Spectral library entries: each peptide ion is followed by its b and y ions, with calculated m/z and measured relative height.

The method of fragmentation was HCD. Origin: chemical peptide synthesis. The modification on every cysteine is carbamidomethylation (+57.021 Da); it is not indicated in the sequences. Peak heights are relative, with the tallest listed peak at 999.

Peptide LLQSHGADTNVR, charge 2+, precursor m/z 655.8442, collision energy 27
[175.119,100] y1
[227.175,150] b2
[355.234,230] b3
[435.215,310] y8++
[442.266,80] b4
[478.731,230] y9++
[489.278,380] y4
[542.760,629] y10++
[579.325,180] b5
[599.302,539] y11++
[604.305,130] y5
[636.346,50] b6
[675.342,140] y6
[732.363,999] y7
[822.410,230] b8
[869.422,519] y8
[956.454,649] y9
[1037.501,50] b10
[1084.513,230] y10
[1136.569,40] b11

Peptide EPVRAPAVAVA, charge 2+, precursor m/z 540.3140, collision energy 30
[189.123,300] y2
[260.160,30] y3
[410.737,120] b8++
[446.256,300] b9++
[482.272,20] b4
[495.790,20] b10++
[553.309,20] b5
[721.399,60] b7
[820.468,230] b8
[891.505,999] b9
[990.573,10] b10

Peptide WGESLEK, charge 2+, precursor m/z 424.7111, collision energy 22
[147.113,160] y1
[244.108,70] b2
[276.155,80] y2
[373.151,20] b3
[389.239,40] y3
[476.271,170] y4
[605.314,210] y5
[662.336,999] y6

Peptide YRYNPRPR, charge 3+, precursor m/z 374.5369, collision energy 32
[136.589,20] y2++
[175.119,509] y1
[263.166,220] y4++
[272.172,999] y2
[299.143,40] b4++
[320.172,350] b2
[401.720,739] y6++
[425.720,150] b6++
[474.246,50] b7++
[483.235,360] b3
[525.326,100] y4
[597.278,599] b4
[639.369,60] y5
[694.331,60] b5
[802.432,40] y6

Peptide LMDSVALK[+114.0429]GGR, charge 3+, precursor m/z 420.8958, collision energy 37
[175.119,210] y1
[232.140,60] y2
[245.132,80] b2
[266.154,20] y4++
[289.162,799] y3
[322.696,60] y5++
[358.214,20] y6++
[360.159,60] b3
[447.191,40] b4
[515.273,30] b9++
[531.300,729] y4
[644.384,549] y5
[715.421,999] y6
[814.489,140] y7
[901.521,140] y8
[1016.548,90] y9

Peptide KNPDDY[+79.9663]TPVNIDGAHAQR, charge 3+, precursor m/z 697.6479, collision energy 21
[243.145,150] b2
[303.178,40] y2
[320.170,310] y6++
[377.683,60] y7++
[434.225,50] y8++
[491.247,240] y9++
[511.274,70] y4
[570.252,120] b5
[589.307,50] y11++
[612.750,170] b10++
[639.332,160] y6
[669.292,180] b11++
[726.806,70] b12++
[754.359,280] y7
[761.346,130] y13++
[818.859,150] y14++
[859.365,60] b15++
[914.329,170] b7
[924.899,999] y16++
[958.912,60] b17++
[981.486,120] y9
[981.921,280] y17++
[1110.450,140] b9
[1224.493,60] b10

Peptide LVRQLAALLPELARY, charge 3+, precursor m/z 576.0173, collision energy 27
[341.224,20] b6++
[369.261,10] b3
[374.703,659] y6++
[376.742,100] b7++
[409.219,30] y3
[431.245,60] y7++
[433.285,190] b8++
[489.827,50] b9++
[522.303,60] y4
[523.306,10] y9++
[610.404,10] b5
[651.346,50] y5
[681.441,30] b6
[748.399,999] y6
[752.478,220] b7
[772.985,10] b14++
[861.483,50] y7
[865.562,420] b8
[978.646,210] b9

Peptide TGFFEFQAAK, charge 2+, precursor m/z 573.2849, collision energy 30
[147.113,110] y1
[159.076,230] b2
[218.150,80] y2
[289.187,130] y3
[306.145,280] b3
[417.246,100] y4
[420.716,60] y7++
[494.250,70] y8++
[564.314,370] y5
[582.256,20] b5
[693.357,639] y6
[840.425,999] y7
[987.493,250] y8
[1044.515,160] y9

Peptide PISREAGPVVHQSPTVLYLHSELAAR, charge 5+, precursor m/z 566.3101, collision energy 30
[175.119,100] y1
[211.144,80] b2
[246.156,30] y2
[280.164,70] y5++
[292.164,20] b5++
[298.176,100] b3
[317.193,70] y3
[327.682,30] b6++
[356.193,40] b7++
[381.880,140] b11+++
[392.209,410] y7++
[404.719,130] b8++
[424.575,320] y11+++
[430.277,160] y4
[448.751,120] y8++
[453.577,330] b13+++
[454.253,350] b9++
[485.928,10] b14+++
[490.609,170] y13+++
[503.788,110] b10++
[519.619,70] y14+++
[530.283,210] y9++
[559.320,280] y5
[572.317,320] b11++
[583.320,30] b5
[586.825,230] y10++
[607.992,100] y16+++
[636.359,300] y11++
[646.352,999] y6
[654.357,40] b6
[679.862,270] b13++
[686.883,120] y12++
[706.388,40] y19+++
[711.378,140] b7
[725.395,30] y20+++
[728.389,10] b14++
[735.409,529] y13++
[778.913,410] b15++
[783.411,669] y7
[828.447,240] b16++
[842.954,60] y15++
[861.462,50] b24+++
[884.989,180] b17++
[896.495,300] y8
[907.500,150] b9
[911.484,60] y16++
[966.521,60] b18++
[1006.568,300] b10
[1059.558,240] y9
[1143.627,20] b11
[1172.642,130] y10
[1271.686,20] b12

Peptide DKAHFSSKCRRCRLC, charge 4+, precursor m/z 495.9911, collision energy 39
[179.048,519] y1
[226.616,10] b4++
[244.129,150] b2
[292.133,20] y2
[315.166,130] b3
[382.686,40] y5++
[403.536,20] y8+++
[432.546,20] y9+++
[448.234,50] y3
[452.225,170] b4
[460.737,30] y6++
[461.557,100] y10+++
[510.580,539] y11+++
[540.752,30] y7++
[556.266,999] y12+++
[579.945,999] y13+++
[599.294,40] b5
[604.800,30] y8++
[608.264,60] y4
[622.643,30] y14+++
[648.316,40] y9++
[691.832,230] y10++
[765.366,300] y11++

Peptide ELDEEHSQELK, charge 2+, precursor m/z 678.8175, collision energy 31
[147.113,877] y1
[243.134,224] b2
[260.197,918] y2
[358.161,143] b3
[371.198,102] y6++
[389.239,184] y3
[435.719,82] y7++
[484.701,20] b8++
[487.203,82] b4
[500.241,204] y8++
[517.298,184] y4
[557.754,775] y9++
[604.330,897] y5
[614.296,510] y10++
[616.246,61] b5
[741.389,958] y6
[753.305,184] b6
[840.337,143] b7
[870.432,510] y7
[968.396,306] b8
[999.474,326] y8
[1097.438,714] b9
[1114.501,999] y9
[1210.522,285] b10
[1227.585,41] y10